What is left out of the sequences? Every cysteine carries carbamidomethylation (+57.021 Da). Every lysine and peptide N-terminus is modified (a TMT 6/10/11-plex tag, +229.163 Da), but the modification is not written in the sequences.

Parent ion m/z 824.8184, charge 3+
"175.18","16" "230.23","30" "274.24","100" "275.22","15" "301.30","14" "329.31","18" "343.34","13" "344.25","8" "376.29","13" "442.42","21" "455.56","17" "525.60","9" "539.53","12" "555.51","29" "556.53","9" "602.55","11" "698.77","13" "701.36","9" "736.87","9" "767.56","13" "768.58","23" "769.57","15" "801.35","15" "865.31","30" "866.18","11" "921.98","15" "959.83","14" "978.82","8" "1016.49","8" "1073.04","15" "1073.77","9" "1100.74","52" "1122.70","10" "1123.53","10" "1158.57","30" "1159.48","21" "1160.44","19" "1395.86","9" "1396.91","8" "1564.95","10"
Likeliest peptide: VLLPTRPAPPTVEQILEDVR (prob. 99%)
Mods: only the fixed ones | Molecular formula: C109[13C]4H191N28[15N]O32 | Precursor error: +0.8 ppm | Intensity explained: 60% | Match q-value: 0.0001 | From protein: UPF0449 protein C19orf25 (C19orf25, Q9UFG5) | Position in protein: 9-28 | Protein's organism: Homo sapiens | Observed mass: 2471.433 Da | Order not fixed by the main ion series: P4-R6, P7-A8, P9-T11, L16-D18
Annotation:
y2: 274.24
y9: 1100.74
b14^2: 865.31
b3: 555.51
b2: 442.42
b1: 329.31
b6^2: 455.56
y1: 175.18
y19^2: 1073.04
b13^2: 801.35
b15^2: 921.98
a1: 301.30
y17^2: 959.83
y12^2: 698.77
b8^2: 539.53
y12: 1395.86
b3 M+1: 556.53
b12^2: 736.87
y12 M+1: 1396.91
y18^2: 1016.49

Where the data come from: organism=Homo sapiens. Digestion enzyme: trypsin. Acquisition details: instrument Orbitrap Fusion, fragmentation HCD. Fragment tolerance: 0.5 m/z.